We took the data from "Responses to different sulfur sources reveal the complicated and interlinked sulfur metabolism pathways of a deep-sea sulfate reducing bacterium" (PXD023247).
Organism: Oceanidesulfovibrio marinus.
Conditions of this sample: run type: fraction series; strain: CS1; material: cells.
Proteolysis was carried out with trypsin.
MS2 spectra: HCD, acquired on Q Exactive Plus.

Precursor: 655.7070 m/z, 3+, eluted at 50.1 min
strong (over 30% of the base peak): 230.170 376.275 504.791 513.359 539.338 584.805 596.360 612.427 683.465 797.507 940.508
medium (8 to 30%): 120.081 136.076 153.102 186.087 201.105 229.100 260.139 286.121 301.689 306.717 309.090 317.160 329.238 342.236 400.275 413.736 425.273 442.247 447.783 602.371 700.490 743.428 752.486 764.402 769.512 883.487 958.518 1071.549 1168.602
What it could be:
* (+229.16)-VALVANPMGGT(-18.01)FGYK(+229.16) | 90%
Formula: C86[13C]8H147N19[15N]2O22S
Precursor error: +1.6 ppm
Share of listed intensity explained: 80%
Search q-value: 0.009
Source protein: 2Fe-2S iron-sulfur cluster binding domain-containing protein (E8L03_11880, A0ABX6NH41)
Location: 410-424
Measured neutral mass: 1964.099 Da
Order not fixed by the main ion series: none
Peak identities:
376.275 → y1
539.338 → y2
596.360 → y3
743.428 → y4
413.736 → y5(2+)
883.487 → y6
442.247 → y6(2+)
940.508 → y7
1071.549 → y8
1168.602 → y9
584.805 → y9(2+)
329.238 → b1
400.275 → b2
513.359 → b3
612.427 → b4
683.465 → b5
797.507 → b6
769.512 → a6
186.087 → internal AN
201.105 → internal PM-CO
229.100 → internal PM
286.121 → internal PMG
120.081 → imm. F
136.076 → imm. Y
230.170 → cleaved tag